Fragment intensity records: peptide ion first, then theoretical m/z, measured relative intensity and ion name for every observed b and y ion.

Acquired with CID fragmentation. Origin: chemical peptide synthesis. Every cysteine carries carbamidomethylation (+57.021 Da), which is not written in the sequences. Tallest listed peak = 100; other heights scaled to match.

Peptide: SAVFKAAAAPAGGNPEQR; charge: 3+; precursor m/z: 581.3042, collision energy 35
175.119:1.8 y1
258.145:3.9 b3
265.140:8.5 y4++
267.158:0.3 b5++
303.178:5.2 y2
322.162:3.9 y5++
350.672:4.0 y6++
373.713:0.8 b8++
379.183:9.8 y7++
405.213:2.5 b4
409.232:7.4 b9++
432.220:1.9 y3
457.758:25.9 b10++
463.228:100.0 y9++
493.277:36.6 b11++
498.746:16.9 y10++
521.788:29.0 b12++
529.273:40.6 y4
533.308:1.9 b5
534.265:3.6 y11++
550.298:13.7 b13++
569.784:4.1 y12++
604.345:0.9 b6
605.302:1.5 y13++
607.320:20.5 b14++
643.316:9.0 y5
675.382:5.0 b7
700.337:24.8 y6
720.367:3.6 b16++
742.884:8.6 y15++
746.420:16.2 b8
757.359:38.3 y7
784.397:8.5 b17++
792.418:10.2 y16++
817.457:77.1 b9
827.937:1.5 y17++
828.396:7.7 y8
914.509:0.6 b10
925.449:6.8 y9
985.547:6.3 b11
1042.568:2.8 b12
1099.589:1.2 b13
1213.632:1.0 b14

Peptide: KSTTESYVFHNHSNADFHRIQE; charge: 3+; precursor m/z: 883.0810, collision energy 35
273.156:0.1 y4++
274.140:0.2 b5++
276.119:1.2 y2
317.182:1.0 b3
389.203:2.5 y3
399.187:1.6 b7++
415.219:1.1 y6++
418.230:1.2 b4
472.733:0.5 y7++
508.251:1.2 y8++
522.256:0.9 b9++
545.304:16.3 y4
547.272:5.9 b5
565.273:1.4 y9++
590.785:3.7 b10++
608.789:5.1 y10++
634.304:5.5 b6
647.807:10.0 b11++
677.318:14.6 y11++
682.363:20.2 y5
716.336:16.9 b12++
734.340:26.1 y12++
759.852:26.6 b13++
797.368:8.5 b7
802.869:33.1 y13++
816.874:16.9 b14++
829.432:90.2 y6
852.392:13.7 b15++
876.404:1.6 y14++
896.436:8.0 b8
909.906:46.1 b16++
925.938:24.0 y15++
944.458:18.5 y7
983.440:10.0 b17++
1007.469:22.5 y16++
1015.496:16.3 y8
1043.504:32.1 b9
1050.985:61.1 y17++
1051.969:30.5 b18++
1115.507:27.5 y18++
1129.538:24.7 y9
1130.020:24.7 b19++
1180.563:15.8 b10
1186.562:18.6 b20++
1216.554:82.3 y20++
1216.571:82.3 y10
1260.070:100.0 y21++
1294.606:9.0 b11
1353.629:10.1 y11
1431.665:2.2 b12
1467.672:4.6 y12
1518.697:0.6 b13
1604.731:2.3 y13
1703.777:0.2 b15
1751.800:0.6 y14
1818.804:0.6 b16

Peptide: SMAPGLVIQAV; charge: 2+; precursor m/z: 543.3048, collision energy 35
189.123:3.6 y2
219.080:56.7 b2
290.117:19.2 b3
317.182:7.0 y3
387.170:4.4 b4
430.266:47.0 y4
444.191:10.6 b5
529.334:100.0 y5
557.275:62.3 b6
642.419:2.2 y6
656.344:44.5 b7
699.440:30.7 y7
769.428:9.3 b8
796.493:61.3 y8
867.530:8.0 y9
897.486:7.5 b9
968.523:10.3 b10

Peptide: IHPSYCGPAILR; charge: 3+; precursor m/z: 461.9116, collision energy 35
175.119:7.3 y1
201.147:5.7 y3++
218.121:0.6 b4++
236.666:0.6 y4++
251.150:16.3 b2
285.192:100.0 y5++
288.203:22.5 y2
313.703:53.2 y6++
348.203:8.9 b3
379.668:66.6 b6++
393.718:32.3 y7++
401.287:29.8 y3
408.179:83.7 b7++
456.705:5.4 b8++
472.324:18.8 y4
475.250:7.1 y8++
492.224:53.4 b9++
518.766:1.9 y9++
548.766:14.8 b10++
567.292:46.9 y10++
569.377:72.5 y5
598.298:15.0 b5
605.308:10.7 b11++
626.398:68.8 y6
635.822:9.9 y11++
758.329:22.8 b6
786.429:1.2 y7
815.350:31.7 b7
983.440:2.8 b9
1096.524:1.0 b10

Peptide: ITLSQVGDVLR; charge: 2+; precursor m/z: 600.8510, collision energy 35
175.119:3.1 y1
215.139:10.2 b2
280.164:0.3 y5++
288.203:8.9 y2
328.223:1.4 b3
387.271:15.9 y3
393.727:8.8 y7++
415.255:13.5 b4
437.243:2.9 y8++
493.785:80.4 y9++
502.298:9.1 y4
543.314:16.4 b5
544.309:31.1 y10++
559.320:100.0 y5
642.382:18.3 b6
658.388:87.2 y6
699.404:2.1 b7
786.447:53.7 y7
814.430:5.9 b8
873.479:59.7 y8
913.499:3.5 b9
986.563:41.3 y9
1026.583:4.0 b10
1087.611:4.0 y10

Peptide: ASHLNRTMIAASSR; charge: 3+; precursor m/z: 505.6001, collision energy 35
159.076:2.4 b2
175.095:3.6 y3++
175.119:3.6 y1
205.113:0.7 b4++
246.132:2.6 y5++
262.135:5.3 b5++
262.151:5.3 y2
296.135:12.8 b3
302.674:5.2 y6++
340.185:9.2 b6++
349.183:12.3 y3
368.195:3.1 y7++
390.709:13.8 b7++
409.219:16.4 b4
418.718:25.0 y8++
420.220:41.6 y4
456.229:58.7 b8++
491.257:70.1 y5
496.769:81.9 y9++
512.771:12.1 b9++
523.262:3.0 b5
548.290:32.6 b10++
553.790:42.5 y10++
583.809:11.6 b11++
604.341:41.9 y6
610.332:100.0 y11++
627.325:6.0 b12++
670.841:3.0 b13++
678.862:28.1 y12++
679.363:28.1 b6
722.378:7.0 y13++
735.382:6.9 y7
780.411:1.7 b7
836.429:3.3 y8
911.452:13.0 b8

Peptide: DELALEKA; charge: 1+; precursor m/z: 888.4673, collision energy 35
347.193:16.9 y3
358.161:70.9 b3
429.198:97.9 b4
460.277:30.4 y4
531.314:26.2 y5
542.282:60.7 b5
644.398:66.1 y6
671.325:100.0 b6
773.440:71.5 y7
799.420:33.8 b7